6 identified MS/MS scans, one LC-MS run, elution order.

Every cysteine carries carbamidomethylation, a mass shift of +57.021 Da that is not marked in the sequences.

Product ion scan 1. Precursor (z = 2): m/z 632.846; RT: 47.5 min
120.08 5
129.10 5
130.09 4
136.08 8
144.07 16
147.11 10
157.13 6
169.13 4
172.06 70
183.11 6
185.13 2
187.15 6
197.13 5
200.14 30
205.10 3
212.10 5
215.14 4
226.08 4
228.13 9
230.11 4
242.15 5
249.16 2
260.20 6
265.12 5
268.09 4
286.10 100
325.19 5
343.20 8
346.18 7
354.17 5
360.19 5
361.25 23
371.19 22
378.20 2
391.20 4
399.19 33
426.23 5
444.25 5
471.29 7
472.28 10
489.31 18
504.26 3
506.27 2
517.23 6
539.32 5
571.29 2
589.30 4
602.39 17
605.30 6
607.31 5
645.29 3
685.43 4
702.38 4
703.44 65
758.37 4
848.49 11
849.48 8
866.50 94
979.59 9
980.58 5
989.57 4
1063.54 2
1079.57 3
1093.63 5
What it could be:
* (ac)-ENLYTIQTLK (99%)
Theoretical neutral mass: 1263.6711 Da; Share of listed intensity explained: 87%; Protein: Epsin-3 (EPN3, Q9H201); Protein's organism: Homo sapiens; Observed mass: 1263.677 Da
Peak assignments: 129.10 -> y1-H2O, 130.09 -> y1-NH3, 136.08 -> imm. Y, 144.07 -> a1, 147.11 -> y1, 172.06 -> b1, 187.15 -> int. TI-CO, 197.13 -> int. TI-H2O, 200.14 -> int. NL-CO, 212.10 -> int. QT-H2O, 215.14 -> int. TI, 228.13 -> int. NL, 230.11 -> int. QT, 242.15 -> int. IQ, 260.20 -> y2, 265.12 -> int. YT, 268.09 -> b2-H2O, 286.10 -> b2, 325.19 -> int. TIQ-H2O, 343.20 -> int. TIQ, 360.19 -> int. LYT-H2O, 361.25 -> y3, 371.19 -> a3, 378.20 -> int. LYT, 391.20 -> int. NLY, 399.19 -> b3, 444.25 -> int. TIQT, 471.29 -> y4-H2O, 472.28 -> y4-NH3, 489.31 -> y4, 506.27 -> int. YTIQ, 602.39 -> y5, 645.29 -> b5-H2O, 685.43 -> y6-H2O, 703.44 -> y6, 758.37 -> b6-H2O, 848.49 -> y7-H2O, 849.48 -> y7-NH3, 866.50 -> y7, 979.59 -> y8, 1093.63 -> y9

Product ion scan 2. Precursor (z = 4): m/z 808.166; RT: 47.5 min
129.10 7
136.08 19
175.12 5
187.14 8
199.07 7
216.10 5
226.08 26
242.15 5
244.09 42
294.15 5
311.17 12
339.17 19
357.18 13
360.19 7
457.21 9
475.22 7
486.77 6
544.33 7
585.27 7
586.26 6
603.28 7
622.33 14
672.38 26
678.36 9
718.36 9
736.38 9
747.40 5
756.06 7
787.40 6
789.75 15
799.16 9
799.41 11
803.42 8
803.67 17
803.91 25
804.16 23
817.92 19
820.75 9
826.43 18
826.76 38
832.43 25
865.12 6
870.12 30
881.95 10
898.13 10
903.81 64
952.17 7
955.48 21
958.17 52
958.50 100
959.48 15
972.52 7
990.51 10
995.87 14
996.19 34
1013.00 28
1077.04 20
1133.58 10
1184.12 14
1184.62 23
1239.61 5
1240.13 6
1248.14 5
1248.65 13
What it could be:
* ENLYTIQTLKDFQYIDRDGKDQGVNVR with an M+1 precursor (90%)
Theoretical neutral mass: 3227.6211 Da; Share of listed intensity explained: 71%; Protein: Epsin-3 (EPN3, Q9H201); Protein's organism: Homo sapiens; Observed mass: 3228.635 Da (M+1 peak)
Peak assignments: 136.08 -> imm. Y, 175.12 -> y1, 216.10 -> a2, 226.08 -> b2-H2O, 242.15 -> int. IQ, 244.09 -> b2, 339.17 -> b3-H2O, 357.18 -> b3, 486.77 -> y9++, 544.33 -> y5, 603.28 -> b5-H2O, 622.33 -> y11++, 672.38 -> y6, 718.36 -> y18+++, 736.38 -> y13++, 756.06 -> y19+++, 787.40 -> y7, 789.75 -> y20+++, 817.92 -> y14++, 832.43 -> y21+++, 870.12 -> y22+++, 881.95 -> y15++, 903.81 -> y23+++, 955.48 -> y16++, 958.17 -> y24+++, 958.50 -> y24+++ isotope, 972.52 -> y9, 995.87 -> y25+++, 996.19 -> y25+++ isotope, 1013.00 -> y17++, 1077.04 -> y18++, 1133.58 -> y19++, 1184.12 -> y20++, 1184.62 -> y20++ isotope, 1239.61 -> y21-NH3++, 1248.14 -> y21++, 1248.65 -> y21++ isotope

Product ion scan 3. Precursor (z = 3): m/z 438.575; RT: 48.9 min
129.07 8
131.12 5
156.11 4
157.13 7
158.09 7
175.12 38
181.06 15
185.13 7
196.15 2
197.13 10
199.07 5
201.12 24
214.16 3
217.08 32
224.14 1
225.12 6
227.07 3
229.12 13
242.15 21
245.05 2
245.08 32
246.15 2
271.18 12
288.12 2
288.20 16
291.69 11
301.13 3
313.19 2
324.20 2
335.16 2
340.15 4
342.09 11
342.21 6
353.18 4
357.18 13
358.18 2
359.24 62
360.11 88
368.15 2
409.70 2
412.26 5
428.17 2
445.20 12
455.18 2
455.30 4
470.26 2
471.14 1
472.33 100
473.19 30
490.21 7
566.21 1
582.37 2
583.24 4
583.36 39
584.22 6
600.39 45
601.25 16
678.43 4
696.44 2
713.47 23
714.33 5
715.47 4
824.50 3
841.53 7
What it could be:
* DEDLQLQLALR (99%)
Theoretical neutral mass: 1312.6987 Da; Share of listed intensity explained: 85%; Protein: Epsin-3 (EPN3, Q9H201); Protein's organism: Homo sapiens; Observed mass: 1312.703 Da
Peak assignments: 157.13 -> int. LA-CO, 158.09 -> y1-NH3, 175.12 -> y1, 185.13 -> int. LA, 201.12 -> int. DL-CO, 214.16 -> int. LQ-CO, 217.08 -> a2, 227.07 -> b2-H2O, 229.12 -> int. DL, 242.15 -> int. LQ, 245.08 -> b2, 271.18 -> y2-NH3, 288.20 -> y2, 313.19 -> int. QLA, 342.09 -> b3-H2O, 342.21 -> y3-NH3, 357.18 -> int. DLQ, 359.24 -> y3, 360.11 -> b3, 445.20 -> a4, 455.18 -> b4-H2O, 455.30 -> y4-NH3, 470.26 -> int. DLQL, 472.33 -> y4, 473.19 -> b4, 583.24 -> b5-H2O, 583.36 -> y5-NH3, 584.22 -> b5-NH3, 600.39 -> y5, 601.25 -> b5, 696.44 -> y6-NH3, 713.47 -> y6, 714.33 -> b6, 824.50 -> y7-NH3, 841.53 -> y7

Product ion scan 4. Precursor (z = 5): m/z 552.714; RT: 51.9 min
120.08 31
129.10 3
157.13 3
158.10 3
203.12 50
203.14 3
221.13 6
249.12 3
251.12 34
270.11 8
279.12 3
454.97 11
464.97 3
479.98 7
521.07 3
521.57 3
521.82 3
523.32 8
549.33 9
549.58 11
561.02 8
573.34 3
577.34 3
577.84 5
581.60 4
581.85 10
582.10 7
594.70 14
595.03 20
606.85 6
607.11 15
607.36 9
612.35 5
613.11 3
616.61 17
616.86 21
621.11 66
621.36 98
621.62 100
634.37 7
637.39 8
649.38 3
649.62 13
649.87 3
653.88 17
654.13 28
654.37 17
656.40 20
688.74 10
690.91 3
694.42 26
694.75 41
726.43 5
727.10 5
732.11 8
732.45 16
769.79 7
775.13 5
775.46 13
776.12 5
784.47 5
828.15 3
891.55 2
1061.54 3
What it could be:
* FMGTELNGKTLGILGLGRIGREVATR (90%)
Theoretical neutral mass: 2758.5276 Da; Share of listed intensity explained: 31%; Protein: D-3-phosphoglycerate dehydrogenase (PHGDH, O43175); Protein's organism: Homo sapiens; Observed mass: 2758.534 Da
Peak assignments: 120.08 -> imm. F, 251.12 -> a2, 279.12 -> b2, 523.32 -> y15+++, 561.02 -> y16+++, 594.70 -> y17+++, 595.03 -> y17+++ isotope, 634.37 -> y12-NH3++, 637.39 -> y18+++, 656.40 -> y19+++, 690.91 -> y13-NH3++, 694.42 -> y20+++, 694.75 -> y20+++ isotope, 732.11 -> y21+++, 732.45 -> y21+++ isotope, 775.13 -> y22+++, 775.46 -> y15-H2O++, 784.47 -> y15++, 891.55 -> y17++

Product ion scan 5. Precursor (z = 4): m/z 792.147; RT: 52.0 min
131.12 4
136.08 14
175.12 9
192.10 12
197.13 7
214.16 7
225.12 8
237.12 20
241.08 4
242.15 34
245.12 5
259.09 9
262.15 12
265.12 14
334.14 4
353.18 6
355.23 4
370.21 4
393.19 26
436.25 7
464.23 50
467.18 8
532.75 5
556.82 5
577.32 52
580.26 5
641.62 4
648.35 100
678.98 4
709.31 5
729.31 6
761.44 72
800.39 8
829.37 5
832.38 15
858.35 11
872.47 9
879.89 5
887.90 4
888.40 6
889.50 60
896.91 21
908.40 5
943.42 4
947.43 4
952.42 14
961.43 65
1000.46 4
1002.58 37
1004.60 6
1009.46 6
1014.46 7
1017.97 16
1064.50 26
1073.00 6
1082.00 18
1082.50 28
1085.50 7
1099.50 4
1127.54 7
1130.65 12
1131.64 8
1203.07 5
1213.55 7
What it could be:
* YTSDLEQARPQTSGEEELQLQLALAMSR with an M+1 precursor (90%)
Theoretical neutral mass: 3163.5456 Da; Share of listed intensity explained: 85%; Protein: Epsin-3 (EPN3, Q9H201); Protein's organism: Homo sapiens; Observed mass: 3164.559 Da (M+1 peak)
Peak assignments: 136.08 -> imm. Y, 175.12 -> y1, 214.16 -> int. LQ-CO, 237.12 -> a2, 241.08 -> int. EE-H2O, 242.15 -> int. LQ, 245.12 -> y2-NH3, 259.09 -> int. EE, 262.15 -> y2, 265.12 -> b2, 334.14 -> b3-H2O, 355.23 -> int. LQL, 370.21 -> int. QLQ, 393.19 -> y3, 436.25 -> y8-H2O++, 464.23 -> y4, 467.18 -> b4, 532.75 -> b9++, 556.82 -> y10-H2O++, 577.32 -> y5, 580.26 -> b5, 648.35 -> y6, 709.31 -> b6, 761.44 -> y7, 832.38 -> b15++, 872.47 -> y8-NH3, 887.90 -> b16-H2O++, 888.40 -> b16-H2O++ isotope, 889.50 -> y8, 896.91 -> b16++, 908.40 -> b8, 952.42 -> b17-H2O++, 961.43 -> b17++, 1002.58 -> y9, 1009.46 -> b18-NH3++, 1017.97 -> b18++, 1064.50 -> b9, 1073.00 -> b19-H2O++, 1082.00 -> b19++, 1082.50 -> b19++ isotope, 1130.65 -> y10

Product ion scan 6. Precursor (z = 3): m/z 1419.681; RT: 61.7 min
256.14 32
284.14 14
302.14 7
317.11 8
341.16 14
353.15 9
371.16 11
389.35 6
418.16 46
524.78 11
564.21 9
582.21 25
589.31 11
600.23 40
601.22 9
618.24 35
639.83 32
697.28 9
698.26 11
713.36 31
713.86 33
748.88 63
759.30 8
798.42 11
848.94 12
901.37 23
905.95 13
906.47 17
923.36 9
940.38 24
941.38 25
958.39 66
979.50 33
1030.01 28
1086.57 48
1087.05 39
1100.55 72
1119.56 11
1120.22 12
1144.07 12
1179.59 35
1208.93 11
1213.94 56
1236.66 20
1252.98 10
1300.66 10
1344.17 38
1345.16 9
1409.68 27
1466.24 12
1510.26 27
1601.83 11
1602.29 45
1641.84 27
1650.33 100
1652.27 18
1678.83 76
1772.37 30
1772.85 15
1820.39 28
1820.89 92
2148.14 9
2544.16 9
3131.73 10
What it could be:
* EATSNDPWGPPSSLMSEIADLTFNTVAFTEVMGMLWRR (99%)
Theoretical neutral mass: 4256.0017 Da; Share of listed intensity explained: 69%; Protein: Epsin-3 (EPN3, Q9H201); Protein's organism: Homo sapiens; Observed mass: 4256.021 Da
Peak assignments: 256.14 -> int. PW-CO, 284.14 -> int. PW, 302.14 -> b3, 317.11 -> int. SND, 341.16 -> int. PWG, 371.16 -> b4-H2O, 418.16 -> int. TSND, 524.78 -> y8++, 589.31 -> y9++, 600.23 -> b6-H2O, 601.22 -> b6-NH3, 618.24 -> b6, 639.83 -> y10++, 697.28 -> b7-H2O, 698.26 -> b7-NH3, 713.36 -> y11++, 713.86 -> y11++ isotope, 748.88 -> y12++, 798.42 -> y13++, 848.94 -> y14++, 901.37 -> b8, 905.95 -> y15++, 940.38 -> b9-H2O, 941.38 -> b9-NH3, 958.39 -> b9, 979.50 -> y16++, 1030.01 -> y17++, 1086.57 -> y18++, 1144.07 -> y19++, 1179.59 -> y20++, 1300.66 -> y22++, 1344.17 -> y23++, 1409.68 -> y24++, 1466.24 -> y25++, 1650.33 -> y29++, 1678.83 -> y30++, 1820.39 -> y32++, 1820.89 -> y32++ isotope, 2544.16 -> b24-NH3

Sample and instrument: The sample was sourced from Homo sapiens. The peptides result from digestion with trypsin. The data were collected using HCD fragmentation.